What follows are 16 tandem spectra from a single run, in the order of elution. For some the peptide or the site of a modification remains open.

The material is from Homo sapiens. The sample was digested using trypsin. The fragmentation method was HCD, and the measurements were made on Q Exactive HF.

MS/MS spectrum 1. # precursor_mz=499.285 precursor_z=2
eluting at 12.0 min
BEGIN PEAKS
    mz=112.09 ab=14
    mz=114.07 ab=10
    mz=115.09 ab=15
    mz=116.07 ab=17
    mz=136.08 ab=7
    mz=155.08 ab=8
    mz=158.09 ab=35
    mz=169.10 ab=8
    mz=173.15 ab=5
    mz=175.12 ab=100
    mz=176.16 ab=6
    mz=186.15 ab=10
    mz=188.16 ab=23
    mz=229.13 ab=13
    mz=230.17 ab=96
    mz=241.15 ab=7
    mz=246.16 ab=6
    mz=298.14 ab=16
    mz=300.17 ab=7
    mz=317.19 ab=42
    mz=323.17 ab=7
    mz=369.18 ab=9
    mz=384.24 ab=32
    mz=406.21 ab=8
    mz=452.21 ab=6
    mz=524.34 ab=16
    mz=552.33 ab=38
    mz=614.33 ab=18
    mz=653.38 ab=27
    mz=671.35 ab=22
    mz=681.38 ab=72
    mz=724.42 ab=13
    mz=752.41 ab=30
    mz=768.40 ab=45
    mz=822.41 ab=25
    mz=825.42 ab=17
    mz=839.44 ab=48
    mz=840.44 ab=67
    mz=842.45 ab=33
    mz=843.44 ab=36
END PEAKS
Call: [TMT6plex]-PGPAEAAR, probability 99%
Matched intensity: 61%
Backbone bonds with an ion: 6 of 7
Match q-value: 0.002
Annotated peaks: imm R-NH3 = 112.09; int(GP) = 155.08; y(1)-NH3 = 158.09; int(PA) = 169.10; y(1) = 175.12; y(2)-NH3 = 229.13; intact tag = 230.17; y(2) = 246.16; int(PAE) = 298.14; y(3)-NH3 = 300.17; y(3) = 317.19; int(PAEA) = 369.18; b(2) = 384.24; a(4) = 524.34; b(4) = 552.33; y(6) = 614.33; a(5) = 653.38; y(7) = 671.35; b(5) = 681.38; a(6) = 724.42; b(6) = 752.41

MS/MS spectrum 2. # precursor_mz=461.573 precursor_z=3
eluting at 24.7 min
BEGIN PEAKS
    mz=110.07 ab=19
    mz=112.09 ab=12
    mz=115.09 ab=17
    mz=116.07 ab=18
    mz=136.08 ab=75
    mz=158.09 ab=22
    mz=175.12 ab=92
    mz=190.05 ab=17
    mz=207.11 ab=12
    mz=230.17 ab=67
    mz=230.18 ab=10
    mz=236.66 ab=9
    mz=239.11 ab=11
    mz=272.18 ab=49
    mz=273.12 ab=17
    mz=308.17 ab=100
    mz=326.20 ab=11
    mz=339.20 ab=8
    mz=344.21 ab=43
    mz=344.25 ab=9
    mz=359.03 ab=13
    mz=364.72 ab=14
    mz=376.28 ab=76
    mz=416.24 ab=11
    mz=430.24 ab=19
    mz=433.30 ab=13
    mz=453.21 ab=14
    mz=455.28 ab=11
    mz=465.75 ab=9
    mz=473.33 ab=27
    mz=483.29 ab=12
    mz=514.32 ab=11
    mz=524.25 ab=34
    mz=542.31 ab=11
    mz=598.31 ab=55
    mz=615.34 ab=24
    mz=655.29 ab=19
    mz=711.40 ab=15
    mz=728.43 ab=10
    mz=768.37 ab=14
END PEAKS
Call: [TMT6plex]-RGGDLMAYDR, probability 99%
Matched intensity: 61%
Backbone bonds with an ion: 5 of 9
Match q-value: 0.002
Specificity: one end was not made by the enzyme
Annotated peaks: imm R-NH3 = 112.09; imm Y = 136.08; y(1)-NH3 = 158.09; y(1) = 175.12; intact tag = 230.17; y(2)-NH3 = 273.12; b(4)(2+) = 308.17; b(5)(2+) = 364.72; b(6)(2+) = 430.24; y(3) = 453.21; b(7)(2+) = 465.75; b(3)-NH3 = 483.29; y(4) = 524.25; b(4)-NH3 = 598.31; b(4) = 615.34; y(5) = 655.29; b(5)-NH3 = 711.40; b(5) = 728.43; y(6) = 768.37

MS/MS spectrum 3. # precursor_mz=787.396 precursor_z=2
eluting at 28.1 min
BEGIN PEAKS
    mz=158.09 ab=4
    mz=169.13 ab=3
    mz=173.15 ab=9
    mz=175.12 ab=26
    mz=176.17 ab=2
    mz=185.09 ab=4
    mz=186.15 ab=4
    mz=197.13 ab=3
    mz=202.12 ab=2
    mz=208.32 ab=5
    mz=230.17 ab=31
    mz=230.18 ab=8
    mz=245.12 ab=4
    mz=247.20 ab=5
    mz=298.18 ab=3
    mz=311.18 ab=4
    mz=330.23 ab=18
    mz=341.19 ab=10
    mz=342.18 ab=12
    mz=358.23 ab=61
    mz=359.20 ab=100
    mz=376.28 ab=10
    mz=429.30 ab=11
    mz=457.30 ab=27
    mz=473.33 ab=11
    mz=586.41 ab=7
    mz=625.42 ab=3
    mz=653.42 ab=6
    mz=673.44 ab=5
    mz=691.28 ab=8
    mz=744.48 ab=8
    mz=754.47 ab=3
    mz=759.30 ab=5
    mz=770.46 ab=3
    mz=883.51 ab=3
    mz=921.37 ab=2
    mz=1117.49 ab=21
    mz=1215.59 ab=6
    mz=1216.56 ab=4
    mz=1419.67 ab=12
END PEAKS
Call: [TMT6plex]-QVPVTEGC[Carbamidomethyl]DPSR, probability 99%
Matched intensity: 79%
Backbone bonds with an ion: 7 of 11
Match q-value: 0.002
Specificity: one end was not made by the enzyme
Annotated peaks: y(1)-NH3 = 158.09; int(VP-CO) = 169.13; y(1) = 175.12; int(PS) = 185.09; int(VP) = 197.13; intact tag = 230.17; y(2)-NH3 = 245.12; int(PVT) = 298.18; a(1) = 330.23; y(3)-H2O = 341.19; y(3)-NH3 = 342.18; b(1) = 358.23; y(3) = 359.20; a(2) = 429.30; b(2) = 457.30; a(4) = 625.42; b(4) = 653.42; y(6) = 691.28; b(5) = 754.47; b(6) = 883.51; y(8) = 921.37; y(10) = 1117.49; b(9) = 1215.59; y(11) = 1216.56

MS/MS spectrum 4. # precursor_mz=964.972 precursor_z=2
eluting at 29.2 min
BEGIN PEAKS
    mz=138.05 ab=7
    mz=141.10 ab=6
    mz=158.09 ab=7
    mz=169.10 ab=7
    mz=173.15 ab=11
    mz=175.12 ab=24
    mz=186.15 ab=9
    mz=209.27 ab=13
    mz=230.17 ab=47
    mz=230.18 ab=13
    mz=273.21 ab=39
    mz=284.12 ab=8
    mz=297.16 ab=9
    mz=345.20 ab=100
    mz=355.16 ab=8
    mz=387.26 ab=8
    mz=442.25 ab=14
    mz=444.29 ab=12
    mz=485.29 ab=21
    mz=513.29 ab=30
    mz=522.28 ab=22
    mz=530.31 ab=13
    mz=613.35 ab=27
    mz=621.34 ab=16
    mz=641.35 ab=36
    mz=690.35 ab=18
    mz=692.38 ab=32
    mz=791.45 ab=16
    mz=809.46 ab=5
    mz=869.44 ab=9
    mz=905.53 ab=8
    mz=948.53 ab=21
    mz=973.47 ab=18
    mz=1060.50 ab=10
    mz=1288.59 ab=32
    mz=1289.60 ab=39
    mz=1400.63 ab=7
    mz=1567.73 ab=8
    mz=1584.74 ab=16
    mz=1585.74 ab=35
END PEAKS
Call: [TMT6plex]-DPAQPMSPGEATQSGAR, probability 99%
Matched intensity: 63%
Backbone bonds with an ion: 8 of 16
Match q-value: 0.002
Annotated peaks: int(PA-CO) = 141.10; y(1)-NH3 = 158.09; int(PA) = 169.10; y(1) = 175.12; intact tag = 230.17; int(PGE) = 284.12; int(PAQ) = 297.16; b(1) = 345.20; int(PGEA) = 355.16; b(2) = 442.25; a(3) = 485.29; b(3) = 513.29; a(4) = 613.35; b(4) = 641.35; y(7) = 690.35; b(6) = 869.44; y(10) = 973.47; y(11) = 1060.50; y(13) = 1288.59; y(13) iso1 = 1289.60; y(16)-NH3 = 1567.73; y(16) = 1584.74

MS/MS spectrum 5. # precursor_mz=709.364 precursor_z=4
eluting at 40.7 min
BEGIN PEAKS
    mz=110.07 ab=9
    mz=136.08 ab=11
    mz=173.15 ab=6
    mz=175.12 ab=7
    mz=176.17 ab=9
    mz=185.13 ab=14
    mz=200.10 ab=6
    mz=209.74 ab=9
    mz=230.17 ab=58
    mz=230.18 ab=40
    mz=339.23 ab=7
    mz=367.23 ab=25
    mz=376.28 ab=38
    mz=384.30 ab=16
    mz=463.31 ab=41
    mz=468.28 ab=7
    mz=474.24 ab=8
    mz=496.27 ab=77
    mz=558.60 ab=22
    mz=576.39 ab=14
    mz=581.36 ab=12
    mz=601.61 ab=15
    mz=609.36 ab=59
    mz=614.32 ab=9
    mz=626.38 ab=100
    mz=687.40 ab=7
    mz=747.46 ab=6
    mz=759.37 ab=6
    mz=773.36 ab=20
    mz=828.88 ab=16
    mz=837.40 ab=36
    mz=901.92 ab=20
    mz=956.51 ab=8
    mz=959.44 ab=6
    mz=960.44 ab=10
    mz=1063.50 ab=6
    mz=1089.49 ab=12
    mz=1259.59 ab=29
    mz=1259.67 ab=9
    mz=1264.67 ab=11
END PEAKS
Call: [TMT6plex]-RQAQQDRDEMADEVANGNLSK[TMT6plex] via the M+1 peak, probability 90%
Matched intensity: 35%
Backbone bonds with an ion: 8 of 20
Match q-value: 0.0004
Annotated peaks: intact tag = 230.17; y(1) = 376.28; y(2) = 463.31; b(12)(3+) = 558.60; y(3) = 576.39; b(13)(3+) = 601.61; b(8)(2+) = 614.32; y(5) = 747.46; b(12)-NH3(2+) = 828.88; b(12)(2+) = 837.40; b(13)(2+) = 901.92; b(6) = 956.51; b(17)-H2O(2+) = 1063.50

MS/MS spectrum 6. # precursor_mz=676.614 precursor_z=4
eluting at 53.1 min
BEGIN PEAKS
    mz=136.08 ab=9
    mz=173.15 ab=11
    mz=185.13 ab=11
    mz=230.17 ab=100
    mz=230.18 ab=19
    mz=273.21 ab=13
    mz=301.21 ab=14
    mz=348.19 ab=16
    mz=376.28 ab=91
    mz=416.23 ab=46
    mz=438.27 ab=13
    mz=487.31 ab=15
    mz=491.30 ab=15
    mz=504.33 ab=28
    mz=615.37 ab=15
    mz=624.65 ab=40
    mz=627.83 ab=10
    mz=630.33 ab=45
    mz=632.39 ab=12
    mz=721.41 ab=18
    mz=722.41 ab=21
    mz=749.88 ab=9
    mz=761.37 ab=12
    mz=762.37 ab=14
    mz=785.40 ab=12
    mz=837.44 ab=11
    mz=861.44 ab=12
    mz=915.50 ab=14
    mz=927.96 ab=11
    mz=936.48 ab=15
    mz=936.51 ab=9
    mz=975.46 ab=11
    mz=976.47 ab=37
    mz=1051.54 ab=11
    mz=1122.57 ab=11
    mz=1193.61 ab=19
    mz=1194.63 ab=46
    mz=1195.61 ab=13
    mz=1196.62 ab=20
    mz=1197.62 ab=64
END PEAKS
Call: [TMT6plex]-MQEEVVRREEAAVDAQQQK[TMT6plex] via the M+1 peak, probability 60%
Annotated peaks: intact tag = 230.17; y(1) = 376.28; y(2)-NH3 = 487.31; y(2) = 504.33; y(3)-NH3 = 615.37; b(14)(3+) = 624.65; y(3) = 632.39; b(10)-NH3(2+) = 749.88; b(11)-NH3(2+) = 785.40; b(14)-NH3(2+) = 927.96; b(14)(2+) = 936.48

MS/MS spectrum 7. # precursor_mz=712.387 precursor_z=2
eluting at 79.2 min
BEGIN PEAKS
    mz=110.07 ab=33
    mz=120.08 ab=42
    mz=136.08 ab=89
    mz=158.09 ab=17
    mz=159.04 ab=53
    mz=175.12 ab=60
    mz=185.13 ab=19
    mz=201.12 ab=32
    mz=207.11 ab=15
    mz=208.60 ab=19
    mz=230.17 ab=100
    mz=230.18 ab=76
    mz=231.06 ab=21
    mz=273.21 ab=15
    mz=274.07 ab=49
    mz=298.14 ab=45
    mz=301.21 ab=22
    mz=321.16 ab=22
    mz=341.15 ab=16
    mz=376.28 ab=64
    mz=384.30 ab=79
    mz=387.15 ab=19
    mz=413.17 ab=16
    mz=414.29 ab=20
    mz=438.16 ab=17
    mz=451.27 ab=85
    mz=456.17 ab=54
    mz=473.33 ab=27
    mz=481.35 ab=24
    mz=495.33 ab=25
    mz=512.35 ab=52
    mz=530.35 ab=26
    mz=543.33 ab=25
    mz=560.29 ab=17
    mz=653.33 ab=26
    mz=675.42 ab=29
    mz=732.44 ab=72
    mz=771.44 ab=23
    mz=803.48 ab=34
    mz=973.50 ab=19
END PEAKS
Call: [TMT6plex]-ALELDSN[Deamidated]LYR, probability 99%
Matched intensity: 35%
Backbone bonds with an ion: 6 of 9
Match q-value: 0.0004
Annotated peaks: imm Y = 136.08; y(1)-NH3 = 158.09; y(1) = 175.12; intact tag = 230.17; a(1) = 273.21; b(1) = 301.21; y(2)-NH3 = 321.16; b(2) = 414.29; y(3) = 451.27; b(3) = 543.33; y(5) = 653.33; b(5) = 771.44; b(7) = 973.50

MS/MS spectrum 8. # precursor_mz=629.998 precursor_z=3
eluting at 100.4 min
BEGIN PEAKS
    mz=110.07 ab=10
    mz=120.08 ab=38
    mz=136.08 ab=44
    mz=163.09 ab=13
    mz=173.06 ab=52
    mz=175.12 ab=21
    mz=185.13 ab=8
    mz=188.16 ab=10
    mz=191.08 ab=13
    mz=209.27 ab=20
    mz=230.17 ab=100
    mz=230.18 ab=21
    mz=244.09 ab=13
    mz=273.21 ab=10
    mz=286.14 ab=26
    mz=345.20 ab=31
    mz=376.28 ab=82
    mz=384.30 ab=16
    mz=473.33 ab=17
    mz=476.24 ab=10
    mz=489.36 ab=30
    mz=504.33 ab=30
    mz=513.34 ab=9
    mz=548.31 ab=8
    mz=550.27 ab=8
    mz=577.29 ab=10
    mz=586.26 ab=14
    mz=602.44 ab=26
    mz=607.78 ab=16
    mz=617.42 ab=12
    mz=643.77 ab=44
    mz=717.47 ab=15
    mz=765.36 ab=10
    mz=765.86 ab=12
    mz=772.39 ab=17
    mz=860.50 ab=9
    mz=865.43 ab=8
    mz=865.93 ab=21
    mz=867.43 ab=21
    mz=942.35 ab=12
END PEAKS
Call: [TMT6plex]-DMTSEQLDDILK[TMT6plex] + a sodium ion in place of a proton (+21.982 Da) (site open), probability 90%
Annotated peaks: intact tag = 230.17; b(1) = 345.20; y(1) = 376.28; b(2) = 476.24; y(2) = 489.36; y(7)(2+) = 548.31; b(3) = 577.29; y(3) = 602.44; y(4) = 717.47; y(11)(2+) = 772.39

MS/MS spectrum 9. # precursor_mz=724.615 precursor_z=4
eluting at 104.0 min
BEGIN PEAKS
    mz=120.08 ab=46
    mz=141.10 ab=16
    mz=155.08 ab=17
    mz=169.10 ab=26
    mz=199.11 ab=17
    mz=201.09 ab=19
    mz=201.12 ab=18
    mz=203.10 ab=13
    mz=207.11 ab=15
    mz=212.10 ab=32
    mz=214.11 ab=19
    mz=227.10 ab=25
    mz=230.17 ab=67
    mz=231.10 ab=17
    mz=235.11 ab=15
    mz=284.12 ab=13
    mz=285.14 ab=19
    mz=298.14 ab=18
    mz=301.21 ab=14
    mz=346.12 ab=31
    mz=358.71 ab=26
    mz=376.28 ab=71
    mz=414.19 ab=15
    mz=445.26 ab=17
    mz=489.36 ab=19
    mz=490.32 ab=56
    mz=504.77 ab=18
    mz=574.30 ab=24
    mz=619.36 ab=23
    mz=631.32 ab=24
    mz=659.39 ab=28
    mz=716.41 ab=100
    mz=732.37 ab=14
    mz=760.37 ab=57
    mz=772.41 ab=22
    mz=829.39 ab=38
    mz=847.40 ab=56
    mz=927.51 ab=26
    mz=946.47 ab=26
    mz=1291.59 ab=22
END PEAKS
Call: [TMT6plex]-SQEGESVTEDISFLESPNPENK[TMT6plex] via the M+1 peak, probability 99%
Matched intensity: 77%
Backbone bonds with an ion: 12 of 21
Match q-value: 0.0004
Annotated peaks: imm F = 120.08; int(PE-CO) = 199.11; int(VT) = 201.12; int(TE-CO) = 203.10; int(SF-CO) = 207.11; int(PN) = 212.10; int(PE) = 227.10; intact tag = 230.17; int(TE) = 231.10; int(SF) = 235.11; int(TED) = 346.12; y(4)(2+) = 358.71; y(1) = 376.28; b(2) = 445.26; y(2) = 490.32; b(3) = 574.30; y(3) = 619.36; b(4) = 631.32; y(4) = 716.41; a(5) = 732.37; b(5) = 760.37; b(6)-H2O = 829.39; b(6) = 847.40; y(6) = 927.51; b(7) = 946.47; b(10) = 1291.59

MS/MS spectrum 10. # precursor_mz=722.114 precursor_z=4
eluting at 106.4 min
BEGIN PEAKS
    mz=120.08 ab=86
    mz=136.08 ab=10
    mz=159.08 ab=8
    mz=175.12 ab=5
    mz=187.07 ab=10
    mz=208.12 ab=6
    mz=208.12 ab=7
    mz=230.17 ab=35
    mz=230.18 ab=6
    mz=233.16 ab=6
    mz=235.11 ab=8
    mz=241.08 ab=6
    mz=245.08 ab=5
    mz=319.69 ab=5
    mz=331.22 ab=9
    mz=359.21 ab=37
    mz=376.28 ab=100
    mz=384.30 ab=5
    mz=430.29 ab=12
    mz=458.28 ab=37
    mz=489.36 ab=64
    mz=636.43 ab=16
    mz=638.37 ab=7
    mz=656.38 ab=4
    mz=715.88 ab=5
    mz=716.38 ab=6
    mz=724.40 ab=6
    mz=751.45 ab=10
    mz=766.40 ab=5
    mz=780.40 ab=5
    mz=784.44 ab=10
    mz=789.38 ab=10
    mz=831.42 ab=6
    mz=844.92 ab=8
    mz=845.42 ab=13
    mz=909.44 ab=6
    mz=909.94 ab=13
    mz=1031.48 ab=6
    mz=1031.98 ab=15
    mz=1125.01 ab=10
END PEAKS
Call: [TMT6plex]-EVPTQFLDRDEEEEDADFLK[TMT6plex] via the M+2 peak, probability 99%
Matched intensity: 84%
Backbone bonds with an ion: 13 of 19
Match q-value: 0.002
Annotated peaks: imm F = 120.08; int(DA-CO) = 159.08; int(DA) = 187.07; intact tag = 230.17; int(DE) = 245.08; a(1) = 331.22; b(1) = 359.21; y(1) = 376.28; a(2) = 430.29; b(2) = 458.28; y(2) = 489.36; y(3) = 636.43; b(4)-H2O = 638.37; b(4) = 656.38; b(10)(2+) = 715.88; b(10)(2+) iso1 = 716.38; y(4) = 751.45; b(11)(2+) = 780.40; b(5) = 784.44; b(12)(2+) = 844.92; b(12)(2+) iso1 = 845.42; b(13)(2+) = 909.44; b(13)(2+) iso1 = 909.94; b(15)(2+) = 1031.48; b(15)(2+) iso1 = 1031.98

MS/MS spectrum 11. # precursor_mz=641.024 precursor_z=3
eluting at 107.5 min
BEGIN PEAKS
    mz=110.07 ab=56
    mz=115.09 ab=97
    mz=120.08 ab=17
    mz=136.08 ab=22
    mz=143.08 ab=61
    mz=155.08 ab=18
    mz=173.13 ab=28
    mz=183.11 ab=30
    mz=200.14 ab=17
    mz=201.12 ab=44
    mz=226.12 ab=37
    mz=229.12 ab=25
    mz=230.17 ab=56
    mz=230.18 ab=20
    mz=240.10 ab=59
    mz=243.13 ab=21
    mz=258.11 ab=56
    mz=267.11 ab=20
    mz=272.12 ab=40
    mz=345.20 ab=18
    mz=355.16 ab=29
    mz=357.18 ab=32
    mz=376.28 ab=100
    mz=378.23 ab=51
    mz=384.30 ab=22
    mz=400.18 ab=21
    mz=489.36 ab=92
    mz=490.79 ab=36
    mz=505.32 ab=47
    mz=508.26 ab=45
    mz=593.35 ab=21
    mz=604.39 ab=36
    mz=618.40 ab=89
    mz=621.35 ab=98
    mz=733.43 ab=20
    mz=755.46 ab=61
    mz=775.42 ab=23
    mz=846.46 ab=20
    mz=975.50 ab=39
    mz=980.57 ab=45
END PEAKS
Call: [TMT6plex]-DYIPGAEVLEVEK[TMT6plex] via the M+1 peak, probability 90%
Matched intensity: 45%
Backbone bonds with an ion: 10 of 12
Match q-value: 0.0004
Annotated peaks: imm Y = 136.08; int(PGA) = 226.12; intact tag = 230.17; int(GAE-H2O) = 240.10; int(GAE) = 258.11; b(1) = 345.20; int(PGAE) = 355.16; int(GAEV) = 357.18; y(1) = 376.28; y(2) = 505.32; b(2) = 508.26; a(3) = 593.35; y(3) = 604.39; b(3) = 621.35; y(4) = 733.43; b(5) = 775.42; b(6) = 846.46; b(7) = 975.50

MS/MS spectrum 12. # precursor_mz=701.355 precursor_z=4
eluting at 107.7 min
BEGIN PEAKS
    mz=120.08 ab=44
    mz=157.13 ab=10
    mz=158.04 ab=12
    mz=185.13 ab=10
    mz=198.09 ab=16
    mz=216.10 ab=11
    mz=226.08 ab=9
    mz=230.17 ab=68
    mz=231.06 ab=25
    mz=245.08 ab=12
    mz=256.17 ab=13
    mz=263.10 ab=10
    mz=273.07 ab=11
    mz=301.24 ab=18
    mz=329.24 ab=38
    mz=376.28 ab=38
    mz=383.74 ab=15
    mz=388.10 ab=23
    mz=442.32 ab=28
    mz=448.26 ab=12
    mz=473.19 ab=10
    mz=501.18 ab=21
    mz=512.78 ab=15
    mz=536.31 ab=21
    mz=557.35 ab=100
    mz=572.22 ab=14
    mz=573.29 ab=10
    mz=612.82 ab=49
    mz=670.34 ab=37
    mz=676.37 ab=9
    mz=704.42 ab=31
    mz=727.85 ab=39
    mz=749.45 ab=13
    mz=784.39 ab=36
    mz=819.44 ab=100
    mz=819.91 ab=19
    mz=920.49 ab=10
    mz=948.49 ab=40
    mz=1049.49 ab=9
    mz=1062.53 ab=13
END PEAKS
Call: [TMT6plex]-VIDFDENTALDDAEEESFRK[TMT6plex] via the M+1 peak, probability 99%
Matched intensity: 86%
Backbone bonds with an ion: 16 of 19
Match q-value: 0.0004
Annotated peaks: imm F = 120.08; int(AL-CO) = 157.13; int(AL) = 185.13; int(NT-H2O) = 198.09; int(NT) = 216.10; intact tag = 230.17; int(DD) = 231.06; int(DE) = 245.08; y(4)(3+) = 256.17; int(DF) = 263.10; a(1) = 301.24; b(1) = 329.24; y(1) = 376.28; y(4)(2+) = 383.74; b(2) = 442.32; y(5)(2+) = 448.26; y(6)(2+) = 512.78; b(3) = 557.35; y(8)(2+) = 612.82; y(9)(2+) = 670.34; b(4) = 704.42; y(10)(2+) = 727.85; y(4)-NH3 = 749.45; y(11)(2+) = 784.39; b(5) = 819.44; y(12)(2+) = 819.91; a(6) = 920.49; b(6) = 948.49; y(16)(2+) = 1049.49; b(7) = 1062.53

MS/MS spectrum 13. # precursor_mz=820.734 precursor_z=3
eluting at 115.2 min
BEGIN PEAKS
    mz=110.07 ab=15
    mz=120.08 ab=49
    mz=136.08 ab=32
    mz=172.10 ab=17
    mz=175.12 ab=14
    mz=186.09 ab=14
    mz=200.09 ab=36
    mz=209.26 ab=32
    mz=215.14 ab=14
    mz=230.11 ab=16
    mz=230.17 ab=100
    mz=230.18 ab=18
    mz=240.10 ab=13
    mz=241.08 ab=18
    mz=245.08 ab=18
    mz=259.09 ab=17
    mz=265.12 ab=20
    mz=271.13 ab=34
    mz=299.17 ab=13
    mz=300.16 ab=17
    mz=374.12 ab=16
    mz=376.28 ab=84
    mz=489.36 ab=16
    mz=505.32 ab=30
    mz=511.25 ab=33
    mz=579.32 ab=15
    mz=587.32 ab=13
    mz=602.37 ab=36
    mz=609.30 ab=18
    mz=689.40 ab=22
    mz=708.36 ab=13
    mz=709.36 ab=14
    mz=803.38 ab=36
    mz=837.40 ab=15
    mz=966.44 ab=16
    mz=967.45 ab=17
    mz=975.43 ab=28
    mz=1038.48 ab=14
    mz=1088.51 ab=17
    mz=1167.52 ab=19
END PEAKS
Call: [TMT6plex]-MFAEEEAELTQ[Deamidated]EMSPEK[TMT6plex] via the M+2 peak, probability 85%
Matched intensity: 42%
Backbone bonds with an ion: 8 of 16
Annotated peaks: imm F = 120.08; intact tag = 230.17; y(1) = 376.28; y(2) = 505.32; b(3) = 579.32; y(3) = 602.37; y(4) = 689.40; b(4) = 708.36; b(4) iso1 = 709.36; b(5) = 837.40; b(6) = 966.44; y(15)-NH3(2+) = 967.45

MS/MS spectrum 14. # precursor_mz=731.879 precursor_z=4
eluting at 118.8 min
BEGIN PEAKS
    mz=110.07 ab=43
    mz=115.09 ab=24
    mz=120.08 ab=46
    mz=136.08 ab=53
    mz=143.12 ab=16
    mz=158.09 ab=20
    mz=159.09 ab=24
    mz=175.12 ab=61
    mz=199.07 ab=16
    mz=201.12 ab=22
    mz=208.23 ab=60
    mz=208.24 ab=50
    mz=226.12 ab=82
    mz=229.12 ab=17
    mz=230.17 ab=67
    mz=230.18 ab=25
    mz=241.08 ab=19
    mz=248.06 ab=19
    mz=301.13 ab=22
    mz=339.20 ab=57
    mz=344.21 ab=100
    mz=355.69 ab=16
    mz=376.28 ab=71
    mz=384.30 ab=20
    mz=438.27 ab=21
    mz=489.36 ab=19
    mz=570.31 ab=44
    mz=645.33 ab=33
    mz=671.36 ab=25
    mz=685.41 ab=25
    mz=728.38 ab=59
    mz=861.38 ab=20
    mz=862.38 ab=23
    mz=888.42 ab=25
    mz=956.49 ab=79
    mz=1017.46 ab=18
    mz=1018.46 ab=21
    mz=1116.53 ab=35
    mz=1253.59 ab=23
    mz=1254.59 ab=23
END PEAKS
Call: [TMT6plex]-NPETGLDLPQLVYHVENEGAAGVDR via the M+2 peak, probability 90%
Matched intensity: 66%
Backbone bonds with an ion: 11 of 24
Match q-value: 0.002
Annotated peaks: imm H = 110.07; imm Y = 136.08; y(1)-NH3 = 158.09; y(1) = 175.12; int(LD-CO) = 201.12; int(PQ) = 226.12; int(LD) = 229.12; intact tag = 230.17; int(YH) = 301.13; int(LPQ) = 339.20; b(1) = 344.21; int(PQLV) = 438.27; b(3) = 570.31; y(7) = 645.33; b(4) = 671.36; b(5) = 728.38; y(9) = 888.42; b(7) = 956.49; y(10) = 1017.46; y(10) iso1 = 1018.46; y(11) = 1116.53; y(12) = 1253.59; y(12) iso1 = 1254.59

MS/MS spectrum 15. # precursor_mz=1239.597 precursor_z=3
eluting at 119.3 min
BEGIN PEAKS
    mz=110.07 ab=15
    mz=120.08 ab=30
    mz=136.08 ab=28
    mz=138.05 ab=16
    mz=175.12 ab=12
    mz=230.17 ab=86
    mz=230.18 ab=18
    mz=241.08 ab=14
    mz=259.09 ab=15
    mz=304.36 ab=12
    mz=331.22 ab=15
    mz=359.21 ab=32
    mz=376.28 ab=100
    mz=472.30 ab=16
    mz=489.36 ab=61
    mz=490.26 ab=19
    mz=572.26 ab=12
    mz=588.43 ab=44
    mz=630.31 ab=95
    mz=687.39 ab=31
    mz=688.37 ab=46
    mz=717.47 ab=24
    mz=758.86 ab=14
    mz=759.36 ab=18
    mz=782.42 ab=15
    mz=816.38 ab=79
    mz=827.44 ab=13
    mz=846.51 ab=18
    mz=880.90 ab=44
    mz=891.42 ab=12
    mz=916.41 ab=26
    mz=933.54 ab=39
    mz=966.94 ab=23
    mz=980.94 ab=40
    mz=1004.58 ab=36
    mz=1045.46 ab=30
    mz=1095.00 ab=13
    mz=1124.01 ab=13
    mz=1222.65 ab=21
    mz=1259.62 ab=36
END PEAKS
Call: [TMT6plex]-ELTDRNWDQEDEAEEVGTFSMASEEVLK[TMT6plex] via the M+1 peak, probability 99%
Matched intensity: 83%
Backbone bonds with an ion: 19 of 27
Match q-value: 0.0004
Annotated peaks: imm F = 120.08; intact tag = 230.17; int(EE-H2O) = 241.08; int(EE) = 259.09; a(1) = 331.22; b(1) = 359.21; y(1) = 376.28; b(2) = 472.30; y(2) = 489.36; int(DRNW) = 572.26; y(3) = 588.43; b(8)(2+) = 630.31; b(4) = 688.37; y(4) = 717.47; b(10)(2+) = 758.86; b(10)(2+) iso1 = 759.36; b(11)(2+) = 816.38; b(5)-NH3 = 827.44; y(5) = 846.51; b(12)(2+) = 880.90; b(13)(2+) = 916.41; y(6) = 933.54; b(14)(2+) = 980.94; y(7) = 1004.58; b(15)(2+) = 1045.46; b(16)(2+) = 1095.00; y(9) = 1222.65; b(8) = 1259.62

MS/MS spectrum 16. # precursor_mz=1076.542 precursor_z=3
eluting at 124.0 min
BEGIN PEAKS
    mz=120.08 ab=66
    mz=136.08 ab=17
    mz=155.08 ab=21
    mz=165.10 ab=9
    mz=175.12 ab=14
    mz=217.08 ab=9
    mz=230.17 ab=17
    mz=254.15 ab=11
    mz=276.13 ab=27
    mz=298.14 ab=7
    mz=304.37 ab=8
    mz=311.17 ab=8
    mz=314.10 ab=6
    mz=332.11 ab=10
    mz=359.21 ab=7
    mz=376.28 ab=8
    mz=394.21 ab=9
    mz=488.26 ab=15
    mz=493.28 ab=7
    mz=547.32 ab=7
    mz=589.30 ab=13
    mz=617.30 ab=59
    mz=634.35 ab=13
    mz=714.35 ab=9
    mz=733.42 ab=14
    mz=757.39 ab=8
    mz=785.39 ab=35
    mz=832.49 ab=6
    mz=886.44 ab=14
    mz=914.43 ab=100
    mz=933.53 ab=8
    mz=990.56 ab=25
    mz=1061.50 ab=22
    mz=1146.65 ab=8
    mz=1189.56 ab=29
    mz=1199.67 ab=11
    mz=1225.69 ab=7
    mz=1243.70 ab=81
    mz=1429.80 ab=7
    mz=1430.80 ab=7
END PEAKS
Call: [TMT6plex]-EEEPAEFQIDDTYSVPGVGTVVSGTTLR via the M+2 peak, probability 99%
Matched intensity: 93%
Backbone bonds with an ion: 18 of 27
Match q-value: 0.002
Annotated peaks: imm F = 120.08; imm Y = 136.08; int(PG) = 155.08; y(1) = 175.12; int(DT) = 217.08; intact tag = 230.17; int(VPG) = 254.15; int(FQ) = 276.13; int(EPA) = 298.14; int(PGVG) = 311.17; int(DDT-H2O) = 314.10; int(DDT) = 332.11; b(1) = 359.21; b(2) = 488.26; y(5) = 547.32; a(3) = 589.30; b(3) = 617.30; y(6) = 634.35; b(4) = 714.35; y(7) = 733.42; a(5) = 757.39; b(5) = 785.39; y(8) = 832.49; a(6) = 886.44; b(6) = 914.43; y(9) = 933.53; y(10) = 990.56; b(7) = 1061.50; y(12) = 1146.65; b(8) = 1189.56; y(13)-H2O = 1225.69; y(13) = 1243.70; y(15) = 1429.80; y(15) iso1 = 1430.80